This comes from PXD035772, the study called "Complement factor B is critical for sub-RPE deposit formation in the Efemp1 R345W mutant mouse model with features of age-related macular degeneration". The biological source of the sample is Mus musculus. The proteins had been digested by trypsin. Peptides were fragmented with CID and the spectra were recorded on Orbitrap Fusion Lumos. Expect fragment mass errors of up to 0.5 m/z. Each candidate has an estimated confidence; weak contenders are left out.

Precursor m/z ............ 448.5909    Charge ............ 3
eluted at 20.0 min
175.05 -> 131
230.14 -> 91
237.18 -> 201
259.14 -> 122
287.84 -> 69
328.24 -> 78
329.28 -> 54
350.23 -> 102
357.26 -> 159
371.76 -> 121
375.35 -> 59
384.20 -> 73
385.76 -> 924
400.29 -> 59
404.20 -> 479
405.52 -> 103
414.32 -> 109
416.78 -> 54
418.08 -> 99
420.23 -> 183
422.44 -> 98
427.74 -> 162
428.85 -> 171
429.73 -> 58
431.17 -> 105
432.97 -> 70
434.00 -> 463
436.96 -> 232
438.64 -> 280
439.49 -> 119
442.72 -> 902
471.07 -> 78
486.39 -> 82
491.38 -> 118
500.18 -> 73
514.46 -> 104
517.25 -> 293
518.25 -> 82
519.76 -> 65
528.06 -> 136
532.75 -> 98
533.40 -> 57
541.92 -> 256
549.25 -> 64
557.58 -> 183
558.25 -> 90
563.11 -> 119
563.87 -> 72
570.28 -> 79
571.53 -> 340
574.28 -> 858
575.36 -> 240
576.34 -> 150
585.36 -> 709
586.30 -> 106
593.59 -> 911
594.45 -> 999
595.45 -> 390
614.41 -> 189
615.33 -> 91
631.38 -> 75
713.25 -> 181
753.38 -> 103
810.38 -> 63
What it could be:
  [TMT6plex]-SSPLRGPGTSR (99%)
Precursor error: -0.8 ppm; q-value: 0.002; Protein: Myelin-associated oligodendrocyte basic protein (Mobp, Q9D2P8); Taxon: Mus musculus
Annotation: 385.76 b5 2+, 442.72 p-H2O 3+, 574.28 y6, 585.36 b10 2+, 404.20 b2, 517.25 y5, 541.92 b9 2+, 575.36 y6 M+1, 614.41 b4, 420.23 y4, 175.05 y1, 259.14 y5 2+, 491.38 b8 2+, 414.32 b6 2+, 514.46 y10 2+, 532.75 b9-H2O 2+, 422.44 y8 2+, 615.33 b4 M+1, 518.25 y5 M+1, 287.84 y6 2+